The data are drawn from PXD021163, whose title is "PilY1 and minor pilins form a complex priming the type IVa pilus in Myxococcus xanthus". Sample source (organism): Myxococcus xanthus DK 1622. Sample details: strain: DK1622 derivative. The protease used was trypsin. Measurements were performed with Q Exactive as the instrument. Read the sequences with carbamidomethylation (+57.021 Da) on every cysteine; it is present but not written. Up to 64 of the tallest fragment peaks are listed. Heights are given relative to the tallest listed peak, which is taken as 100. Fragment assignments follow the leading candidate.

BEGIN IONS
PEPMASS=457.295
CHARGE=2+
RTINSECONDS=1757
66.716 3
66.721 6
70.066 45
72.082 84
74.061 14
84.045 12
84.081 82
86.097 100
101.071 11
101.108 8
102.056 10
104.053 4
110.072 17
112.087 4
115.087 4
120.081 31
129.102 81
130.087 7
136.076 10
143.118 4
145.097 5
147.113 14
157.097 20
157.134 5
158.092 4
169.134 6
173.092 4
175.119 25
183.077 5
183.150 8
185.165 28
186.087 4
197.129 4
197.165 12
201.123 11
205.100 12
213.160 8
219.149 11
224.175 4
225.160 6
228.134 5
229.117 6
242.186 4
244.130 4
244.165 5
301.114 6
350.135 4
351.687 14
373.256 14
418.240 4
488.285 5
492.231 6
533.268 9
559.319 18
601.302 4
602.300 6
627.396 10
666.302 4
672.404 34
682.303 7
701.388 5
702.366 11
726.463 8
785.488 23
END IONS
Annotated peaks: 72.082 -> imm. V, 84.081 -> imm. K-17, 86.097 -> imm. L/I, 101.108 -> a1, 112.087 -> imm. R-17, 158.092 -> y1-17, 175.119 -> y1, 224.175 -> b2-18, 225.160 -> b2-17, 242.186 -> b2, 373.256 -> y3, 488.285 -> y4, 559.319 -> y5, 672.404 -> y6, 785.488 -> y7
Proposed sequence: KLIADVVR
Confidence: 0.99
Modifications: none
Chemical formula: C41H76N12O11
Bonds covered: 6 of 7
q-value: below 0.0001
Protein: Inner membrane protein YqiK (MXAN_3571, Q1D6G2)
Location: 349-356
Organism: Myxococcus xanthus
Stretches of unproven order: none